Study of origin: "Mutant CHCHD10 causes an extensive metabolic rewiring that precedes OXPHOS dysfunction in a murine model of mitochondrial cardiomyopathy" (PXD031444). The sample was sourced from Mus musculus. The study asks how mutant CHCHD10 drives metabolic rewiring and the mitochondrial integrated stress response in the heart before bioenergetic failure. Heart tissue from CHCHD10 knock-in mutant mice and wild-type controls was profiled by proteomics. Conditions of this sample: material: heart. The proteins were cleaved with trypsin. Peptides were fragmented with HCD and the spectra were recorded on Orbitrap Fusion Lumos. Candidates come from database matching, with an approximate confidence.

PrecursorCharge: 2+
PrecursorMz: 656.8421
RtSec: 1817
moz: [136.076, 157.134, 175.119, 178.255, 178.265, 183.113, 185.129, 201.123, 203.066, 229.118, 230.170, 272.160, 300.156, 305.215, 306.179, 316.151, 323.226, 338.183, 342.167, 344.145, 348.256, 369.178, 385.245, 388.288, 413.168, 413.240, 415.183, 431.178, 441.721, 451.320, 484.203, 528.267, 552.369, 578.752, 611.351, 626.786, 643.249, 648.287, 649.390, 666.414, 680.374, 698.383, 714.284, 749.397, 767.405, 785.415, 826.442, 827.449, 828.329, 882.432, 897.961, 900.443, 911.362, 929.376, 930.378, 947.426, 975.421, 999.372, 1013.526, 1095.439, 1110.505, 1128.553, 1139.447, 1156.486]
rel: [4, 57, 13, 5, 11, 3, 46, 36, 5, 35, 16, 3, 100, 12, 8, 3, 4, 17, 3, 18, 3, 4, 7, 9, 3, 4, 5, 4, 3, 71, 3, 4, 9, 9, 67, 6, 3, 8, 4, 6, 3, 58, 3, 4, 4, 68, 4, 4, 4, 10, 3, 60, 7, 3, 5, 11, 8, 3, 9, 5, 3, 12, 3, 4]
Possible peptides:
- ALDLDSSC[Carbamidomethyl]K[TMTpro] (0.99)
Elemental formula: C48[13C]7H94N12[15N]2O20S; Mass error: +2.4 ppm; Explained intensity: 75%; Protein match: Stress-induced-phosphoprotein 1 (Stip1, Q60864); Taxon: Mus musculus; Order not shown by the fragments: A1-L2
Assigned peaks:
mz,ion
300.16,b3+
451.32,y1+
785.42,y4+
611.35,y2+
900.44,y5+
698.38,y3+
157.13,a2+
185.13,b2+
201.12,LD-CO internal
229.12,LD internal
344.15,DLD internal
305.22,whole tag
1128.55,y7+
882.43,y5-H2O+
1013.53,y6+
385.25,a4+
203.07,DS internal
413.24,b4+
767.41,y4-H2O+
431.18,DLDS internal
528.27,b5+
680.37,y3-H2O+
272.16,a3+
316.15,LDS internal
441.72,y5-H2O++